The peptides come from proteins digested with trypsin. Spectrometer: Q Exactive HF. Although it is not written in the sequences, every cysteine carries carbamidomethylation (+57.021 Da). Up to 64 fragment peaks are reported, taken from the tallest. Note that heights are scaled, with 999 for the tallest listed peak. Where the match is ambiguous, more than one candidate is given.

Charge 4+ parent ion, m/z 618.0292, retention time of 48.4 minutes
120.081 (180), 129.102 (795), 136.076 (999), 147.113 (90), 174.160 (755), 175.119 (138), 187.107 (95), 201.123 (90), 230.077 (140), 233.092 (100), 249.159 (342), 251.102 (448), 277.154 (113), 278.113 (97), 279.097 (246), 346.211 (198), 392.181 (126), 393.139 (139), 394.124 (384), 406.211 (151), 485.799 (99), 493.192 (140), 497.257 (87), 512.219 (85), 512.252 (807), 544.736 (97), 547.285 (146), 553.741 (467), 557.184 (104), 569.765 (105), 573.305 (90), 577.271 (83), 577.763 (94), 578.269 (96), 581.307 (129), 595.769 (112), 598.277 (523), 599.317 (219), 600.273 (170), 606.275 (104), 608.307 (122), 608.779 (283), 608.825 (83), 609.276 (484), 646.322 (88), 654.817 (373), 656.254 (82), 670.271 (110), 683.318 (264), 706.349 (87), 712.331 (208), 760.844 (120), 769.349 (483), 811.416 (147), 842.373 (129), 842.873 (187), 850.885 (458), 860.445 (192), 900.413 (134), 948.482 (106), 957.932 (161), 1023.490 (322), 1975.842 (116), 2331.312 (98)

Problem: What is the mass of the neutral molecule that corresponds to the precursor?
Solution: 2468.088 Da, calculated as (m/z − 1.00728) × 4.

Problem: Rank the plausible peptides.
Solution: IYDYDVYNDLGDPDKGENHAR (firm)

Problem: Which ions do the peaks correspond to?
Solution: 136.076 (imm. Y), 512.252 (y9(2+)), 598.277 (y11(2+)), 609.276 (y5-NH3), 850.885 (y15(2+)), 251.102 (int(YD-CO)), 394.124 (int(DYD)), 654.817 (y12(2+)), 249.159 (a2), 1023.490 (y9), 683.318 (y6), 279.097 (int(YD)), 712.331 (y13(2+)), 842.873 (y15-NH3(2+)+i), 957.932 (y17(2+)), 406.211 (y7(2+)), 811.416 (y7), 493.192 (int(DYDV)), 230.077 (int(ND)), 393.139 (int(YND)), 175.119 (y1), 900.413 (y16(2+)), 842.373 (y15-NH3(2+)), 392.181 (b3), 760.844 (y14-NH3(2+)), 277.154 (b2), 670.271 (b5), 569.765 (y10(2+)), 557.184 (int(YDYD)), 278.113 (int(YN)), 497.257 (y4)